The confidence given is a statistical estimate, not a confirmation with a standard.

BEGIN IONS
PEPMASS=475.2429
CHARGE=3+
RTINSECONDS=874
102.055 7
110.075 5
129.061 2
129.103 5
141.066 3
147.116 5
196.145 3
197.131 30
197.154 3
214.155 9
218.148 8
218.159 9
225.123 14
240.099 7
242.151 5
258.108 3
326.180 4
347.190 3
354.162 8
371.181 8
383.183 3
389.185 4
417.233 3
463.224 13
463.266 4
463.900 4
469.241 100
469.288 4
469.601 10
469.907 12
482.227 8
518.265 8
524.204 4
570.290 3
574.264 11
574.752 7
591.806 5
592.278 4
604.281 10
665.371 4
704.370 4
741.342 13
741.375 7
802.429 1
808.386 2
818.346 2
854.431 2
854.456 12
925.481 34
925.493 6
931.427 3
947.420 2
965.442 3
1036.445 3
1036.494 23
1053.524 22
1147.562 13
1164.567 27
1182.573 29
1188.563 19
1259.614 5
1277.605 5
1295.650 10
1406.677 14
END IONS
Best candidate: QLEQAIHEQEAK 0.99
Mods: none
Mass error: -2.4 ppm
Backbone bonds with an ion: 10 of 11
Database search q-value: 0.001
From protein: t-SNARE coiled-coil homology domain-containing protein (T265_00165, A0A075AK11)
Location: 161-172
Residues whose order the peaks leave open: E8-Q9
Annotation:
102.055 → imm(E)
129.103 → y1-H2O
214.155 → a2
218.148 → y2
225.123 → b2-NH3
240.099 → internal EQ-H2O
242.151 → b2
258.108 → internal EQ
347.190 → y3
354.162 → b3-NH3
371.181 → y6++
469.241 → p-H2O+++
482.227 → b4-NH3
518.265 → y9-H2O++
524.204 → internal HEQE
570.290 → b5
604.281 → y5
665.371 → b6-H2O
741.342 → y6
802.429 → b7-H2O
854.431 → y7
925.481 → y8
1036.494 → y9-NH3
1053.524 → y9
1164.567 → y10-H2O
1182.573 → y10
1188.563 → b10-H2O
1259.614 → b11-H2O
1277.605 → b11
1295.650 → y11

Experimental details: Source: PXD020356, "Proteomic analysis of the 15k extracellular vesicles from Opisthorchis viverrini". Organism(s): Opisthorchis viverrini. Sample details: material: extracellular vesicles pelleting at 15,000 g (microvesicles); extract: EV cargo (luminal) proteins. Digest: trypsin. Data acquired on TripleTOF 6600.